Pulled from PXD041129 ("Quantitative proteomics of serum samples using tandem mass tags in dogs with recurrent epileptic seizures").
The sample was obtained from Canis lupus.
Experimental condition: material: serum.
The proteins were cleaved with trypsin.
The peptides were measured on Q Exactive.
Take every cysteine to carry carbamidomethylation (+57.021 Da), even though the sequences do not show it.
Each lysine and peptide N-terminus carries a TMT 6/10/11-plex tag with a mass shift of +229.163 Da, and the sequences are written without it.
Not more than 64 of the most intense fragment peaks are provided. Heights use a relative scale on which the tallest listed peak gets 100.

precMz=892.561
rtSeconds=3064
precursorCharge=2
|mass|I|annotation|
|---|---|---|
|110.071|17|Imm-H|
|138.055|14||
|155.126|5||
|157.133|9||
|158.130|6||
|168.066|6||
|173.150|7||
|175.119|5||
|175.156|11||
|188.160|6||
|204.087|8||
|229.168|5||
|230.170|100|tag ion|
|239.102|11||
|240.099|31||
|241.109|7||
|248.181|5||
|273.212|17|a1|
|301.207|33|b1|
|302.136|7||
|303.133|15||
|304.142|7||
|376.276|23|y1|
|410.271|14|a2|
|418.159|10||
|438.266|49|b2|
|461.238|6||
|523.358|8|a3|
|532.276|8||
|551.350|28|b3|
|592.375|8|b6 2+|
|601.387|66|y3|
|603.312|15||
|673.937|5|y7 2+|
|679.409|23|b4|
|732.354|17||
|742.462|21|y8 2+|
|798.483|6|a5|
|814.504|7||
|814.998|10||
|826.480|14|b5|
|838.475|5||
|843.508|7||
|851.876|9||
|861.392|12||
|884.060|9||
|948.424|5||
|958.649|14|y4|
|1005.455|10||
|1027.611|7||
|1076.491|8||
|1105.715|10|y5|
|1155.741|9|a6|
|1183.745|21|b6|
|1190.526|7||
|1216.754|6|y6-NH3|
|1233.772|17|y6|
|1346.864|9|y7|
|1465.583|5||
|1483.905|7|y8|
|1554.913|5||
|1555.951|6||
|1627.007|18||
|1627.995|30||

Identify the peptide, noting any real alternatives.
AHIQFKPQK, very high, 99%

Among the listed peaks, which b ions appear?
b1, b2, b3, b4, b5 and b6.

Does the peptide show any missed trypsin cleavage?
It has none.

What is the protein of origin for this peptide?
Inter-alpha-trypsin inhibitor heavy chain 4 (ITIH4, A0A8C0M760), residues 285 to 293.